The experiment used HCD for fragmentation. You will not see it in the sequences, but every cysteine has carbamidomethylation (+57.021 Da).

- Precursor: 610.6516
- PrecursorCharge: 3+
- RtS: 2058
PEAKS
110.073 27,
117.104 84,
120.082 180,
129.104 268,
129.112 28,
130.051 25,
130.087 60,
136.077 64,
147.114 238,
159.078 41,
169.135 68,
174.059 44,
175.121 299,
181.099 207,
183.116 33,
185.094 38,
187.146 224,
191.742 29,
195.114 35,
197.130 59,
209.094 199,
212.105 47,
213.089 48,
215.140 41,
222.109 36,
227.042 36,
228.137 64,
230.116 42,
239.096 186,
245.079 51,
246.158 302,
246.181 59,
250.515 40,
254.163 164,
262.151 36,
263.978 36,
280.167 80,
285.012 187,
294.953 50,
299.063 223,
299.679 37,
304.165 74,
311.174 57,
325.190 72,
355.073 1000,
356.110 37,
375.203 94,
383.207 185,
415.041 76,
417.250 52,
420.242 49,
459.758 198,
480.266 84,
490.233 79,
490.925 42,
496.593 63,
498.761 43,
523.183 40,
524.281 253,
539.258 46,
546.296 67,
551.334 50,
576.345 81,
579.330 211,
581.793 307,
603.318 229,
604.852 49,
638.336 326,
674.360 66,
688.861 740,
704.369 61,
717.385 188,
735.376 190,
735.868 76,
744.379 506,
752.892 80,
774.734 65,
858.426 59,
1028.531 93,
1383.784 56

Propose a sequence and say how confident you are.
{"EPVQTLDEARDGVSSVK": "confident, 99%"}

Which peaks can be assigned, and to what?
- y1, 147.114
- y2, 246.181
- y6, 576.345
- y9++, 459.758
- y10++, 524.281
- y11++, 581.793
- y12++, 638.336
- y13++, 688.861
- y14++, 752.892
- y1-H2O, 129.104
- y1-NH3, 130.087
- y14-NH3++, 744.379
- b2-H2O, 209.094
- int. PVQ, 325.190

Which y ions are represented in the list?
y1, y2, y6, y9, y10, y11, y12, y13 and y14.

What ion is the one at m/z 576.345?
m/z 576.345 corresponds to y6, i.e. the last 6 residues (GVSSVK), charge 1+.

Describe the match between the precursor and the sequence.
The error is +8.9 ppm relative to the theoretical m/z of 610.6462.